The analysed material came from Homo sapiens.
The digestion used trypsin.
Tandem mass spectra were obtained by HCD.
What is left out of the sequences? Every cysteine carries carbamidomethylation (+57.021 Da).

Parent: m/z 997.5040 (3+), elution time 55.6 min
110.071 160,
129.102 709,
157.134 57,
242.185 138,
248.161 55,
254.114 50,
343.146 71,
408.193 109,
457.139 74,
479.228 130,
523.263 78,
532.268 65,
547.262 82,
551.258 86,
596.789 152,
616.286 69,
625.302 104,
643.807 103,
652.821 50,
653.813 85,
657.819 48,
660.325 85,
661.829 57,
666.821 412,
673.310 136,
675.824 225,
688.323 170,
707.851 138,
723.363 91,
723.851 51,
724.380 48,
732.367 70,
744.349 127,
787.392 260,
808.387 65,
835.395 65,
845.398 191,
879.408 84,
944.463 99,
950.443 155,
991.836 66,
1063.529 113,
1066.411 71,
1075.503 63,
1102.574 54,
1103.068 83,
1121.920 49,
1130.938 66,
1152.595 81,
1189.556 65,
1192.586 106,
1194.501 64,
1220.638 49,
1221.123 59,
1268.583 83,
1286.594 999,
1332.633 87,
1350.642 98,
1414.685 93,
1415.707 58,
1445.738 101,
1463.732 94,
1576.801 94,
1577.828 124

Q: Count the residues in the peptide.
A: Number of residues: 27.

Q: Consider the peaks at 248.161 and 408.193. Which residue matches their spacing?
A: Peak-to-peak difference 160.032; matches cysteine (C) with carbamidomethylation, residue mass 160.031.

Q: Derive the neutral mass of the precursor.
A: The m/z less the proton mass (1.00728), all multiplied by 3, is 2989.490 Da.

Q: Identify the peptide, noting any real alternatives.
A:
1) ALNDHHVYLEGTLLKPNMVTAGHACTK - very strong, 99%

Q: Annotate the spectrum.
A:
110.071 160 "immonium H",
129.102 709 "y1-H2O",
157.134 57 "a2",
242.185 138 "internal-LK",
248.161 55 "y2",
254.114 50 "?",
343.146 71 "internal-PNM",
408.193 109 "y3",
457.139 74 "?",
479.228 130 "y4",
523.263 78 "b9-H2O++",
532.268 65 "b9++",
547.262 82 "?",
551.258 86 "b5",
596.789 152 "b10++",
616.286 69 "y5",
625.302 104 "b11++",
643.807 103 "y12++",
652.821 50 "?",
653.813 85 "?",
657.819 48 "?",
660.325 85 "a6",
661.829 57 "?",
666.821 412 "b12-H2O++",
673.310 136 "y6",
675.824 225 "b12++",
688.323 170 "b6",
707.851 138 "y13++",
723.363 91 "b13-H2O++",
723.851 51 "b13-NH3++",
724.380 48 "?",
732.367 70 "b13++",
744.349 127 "y7",
787.392 260 "b7",
808.387 65 "?",
835.395 65 "?",
845.398 191 "y8",
879.408 84 "?",
944.463 99 "y9",
950.443 155 "b8",
991.836 66 "p-NH3+++",
1063.529 113 "b9",
1066.411 71 "?",
1075.503 63 "y10",
1102.574 54 "y20++",
1103.068 83 "y20++ 13C",
1121.920 49 "?",
1130.938 66 "?",
1152.595 81 "?",
1189.556 65 "y11",
1192.586 106 "b10",
1194.501 64 "?",
1220.638 49 "y22++",
1221.123 59 "?",
1268.583 83 "y12-H2O",
1286.594 999 "y12",
1332.633 87 "b12-H2O",
1350.642 98 "b12",
1414.685 93 "y13",
1415.707 58 "?",
1445.738 101 "b13-H2O",
1463.732 94 "b13",
1576.801 94 "b14",
1577.828 124 "?"

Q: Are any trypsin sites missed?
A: No site was missed.

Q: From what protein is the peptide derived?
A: Fructose-bisphosphate aldolase B (ALDOB, P05062), residues 216 to 242.